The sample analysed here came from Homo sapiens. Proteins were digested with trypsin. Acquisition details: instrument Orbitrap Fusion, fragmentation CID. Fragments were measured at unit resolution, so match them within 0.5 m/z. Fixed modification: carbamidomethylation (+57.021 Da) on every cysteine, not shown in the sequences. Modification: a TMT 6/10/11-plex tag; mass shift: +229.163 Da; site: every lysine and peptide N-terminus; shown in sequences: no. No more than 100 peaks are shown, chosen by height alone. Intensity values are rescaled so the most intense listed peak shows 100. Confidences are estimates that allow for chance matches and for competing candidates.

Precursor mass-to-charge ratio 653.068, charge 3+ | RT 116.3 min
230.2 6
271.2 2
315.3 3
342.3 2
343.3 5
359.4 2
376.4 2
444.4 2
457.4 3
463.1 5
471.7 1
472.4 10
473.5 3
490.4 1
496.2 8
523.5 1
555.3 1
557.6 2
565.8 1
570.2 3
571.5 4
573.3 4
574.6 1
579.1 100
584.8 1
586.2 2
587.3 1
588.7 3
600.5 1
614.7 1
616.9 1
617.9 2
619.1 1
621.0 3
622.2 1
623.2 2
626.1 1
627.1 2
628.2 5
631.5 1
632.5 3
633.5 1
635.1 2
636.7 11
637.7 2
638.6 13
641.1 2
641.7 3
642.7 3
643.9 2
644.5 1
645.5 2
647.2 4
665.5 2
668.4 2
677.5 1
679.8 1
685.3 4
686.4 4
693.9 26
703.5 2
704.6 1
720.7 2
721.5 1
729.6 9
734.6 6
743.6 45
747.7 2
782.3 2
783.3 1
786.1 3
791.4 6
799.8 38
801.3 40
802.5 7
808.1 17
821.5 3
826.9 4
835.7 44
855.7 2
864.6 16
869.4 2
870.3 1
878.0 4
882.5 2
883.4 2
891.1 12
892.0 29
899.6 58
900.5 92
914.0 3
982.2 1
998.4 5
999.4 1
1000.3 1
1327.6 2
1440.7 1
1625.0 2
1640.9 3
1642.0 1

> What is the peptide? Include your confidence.
LETLDKNNVLAIR (secure)

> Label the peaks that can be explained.
315.3 (a1); 359.4 (y3); 472.4 (y4 or b2); 496.2 (y11^3+); 571.5 (y5); 573.3 (b3); 579.1 (y8^2+); 636.7 (y9^2+ or b7^2+); 647.2 (p-H2O^3+); 693.9 (b8^2+); 743.6 (y11^2+ or b9^2+); 799.8 (b10^2+); 801.3 (b5); 802.5 (b5 M+1); 808.1 (y12^2+); 835.7 (b11^2+); 892.0 (b12^2+)

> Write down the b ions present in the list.
b3, b5, b8, b10, b11 and b12.

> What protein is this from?
Olfactomedin-4 (OLFM4, Q6UX06), residues 201 to 213.

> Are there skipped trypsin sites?
1 missed: after K6.